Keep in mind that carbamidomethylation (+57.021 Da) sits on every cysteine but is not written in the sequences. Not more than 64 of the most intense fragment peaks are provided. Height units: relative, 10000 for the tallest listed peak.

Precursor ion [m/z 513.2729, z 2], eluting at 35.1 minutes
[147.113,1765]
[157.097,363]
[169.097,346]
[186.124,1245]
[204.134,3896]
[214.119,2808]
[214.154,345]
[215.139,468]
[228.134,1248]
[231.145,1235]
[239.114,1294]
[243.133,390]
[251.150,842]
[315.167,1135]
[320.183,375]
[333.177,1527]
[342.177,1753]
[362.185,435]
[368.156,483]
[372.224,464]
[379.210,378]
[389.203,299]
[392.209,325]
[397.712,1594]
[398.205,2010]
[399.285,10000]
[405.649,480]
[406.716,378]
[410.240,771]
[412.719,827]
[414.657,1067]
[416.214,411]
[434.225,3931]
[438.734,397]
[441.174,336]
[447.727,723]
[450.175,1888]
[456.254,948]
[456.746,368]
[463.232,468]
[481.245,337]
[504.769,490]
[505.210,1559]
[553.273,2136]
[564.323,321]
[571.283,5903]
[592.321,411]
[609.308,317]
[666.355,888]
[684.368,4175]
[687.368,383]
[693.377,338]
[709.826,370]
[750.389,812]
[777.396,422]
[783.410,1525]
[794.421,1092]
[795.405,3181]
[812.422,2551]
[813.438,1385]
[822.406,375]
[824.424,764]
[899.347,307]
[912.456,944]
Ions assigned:
| m/z | ion |
|---|---|
| 147.113 | y1 +K |
| 204.134 | y2 +G |
| 333.177 | y3 +E |
| 434.225 | y4 +T |
| 571.283 | y5 +H |
| 684.368 | y6 +I |
| 812.422 | y7 +Q |
| 406.716 | y7(2+) |
| 456.254 | y8(2+) +V |
| 214.119 | b3 +GGV |
| 342.177 | b4 +Q |
| 592.321 | b6 +IH |
| 822.406 | b8 +TE |
| 315.167 | y3-H2O |
| 416.214 | y4-H2O |
| 553.273 | y5-H2O |
| 666.355 | y6-H2O |
| 794.421 | y7-H2O |
| 795.405 | y7-NH3 |
| 397.712 | y7-H2O(2+) |
| 398.205 | y7-NH3(2+) |
| 186.124 | a3 |
| 564.323 | a6 |
| 157.097 | internal GV |
| 228.134 | internal VQ |
| 239.114 | internal HT |
| 251.150 | internal IH |
| 368.156 | internal HTE |
| 379.210 | internal QIH |
Candidate sequences:
1. GGVQIHTEGK	99%
Modified residues: none; Explained intensity: 61%; Bonds covered: 8 of 9; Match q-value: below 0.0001; Protein: FecR protein domain-containing protein (Bd2642, Q6MJX4); Protein positions: 31-40; Taxon: Bdellovibrio bacteriovorus; Measured neutral mass: 1024.531 Da; Stretches of unproven order: none

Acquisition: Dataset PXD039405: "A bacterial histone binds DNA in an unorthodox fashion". The sample: organism: Bdellovibrio bacteriovorus; material: cells; extract: whole cell extract; method: Q Exactive, HCD, 120 min gradient. The digesting enzyme was trypsin. Ion dissociation was performed by HCD.